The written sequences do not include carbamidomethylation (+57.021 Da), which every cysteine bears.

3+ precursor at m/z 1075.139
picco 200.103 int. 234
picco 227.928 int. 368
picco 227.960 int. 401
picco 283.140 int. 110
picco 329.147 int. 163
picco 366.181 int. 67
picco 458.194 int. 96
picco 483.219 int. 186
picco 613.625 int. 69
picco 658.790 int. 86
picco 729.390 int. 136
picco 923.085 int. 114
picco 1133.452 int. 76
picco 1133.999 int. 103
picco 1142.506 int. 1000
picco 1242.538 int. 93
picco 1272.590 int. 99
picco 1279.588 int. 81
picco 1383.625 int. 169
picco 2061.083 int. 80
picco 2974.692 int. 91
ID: AQEEPGQAEPPAADESQTDGNENEPREAEK
Confidence: tentative
Neutral mass: 3222.395 Da
Labelled peaks: 200.103 -> b2; 283.140 -> int. PGQ; 329.147 -> b3; 458.194 -> b4; 483.219 -> int. PGQAE; 729.390 -> y6; 1133.999 -> y21-NH3(2+); 1142.506 -> y21(2+); 1242.538 -> y23(2+); 1272.590 -> y11; 1383.625 -> y26(2+)

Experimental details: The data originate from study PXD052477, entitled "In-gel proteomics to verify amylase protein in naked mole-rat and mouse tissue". The study covers Mus musculus and Heterocephalus glaber. Sample details: extract: in-gel tryptic digest. The proteins were cleaved with trypsin. Mass spectrometer: Orbitrap Exploris 480. Fragmentation method: HCD.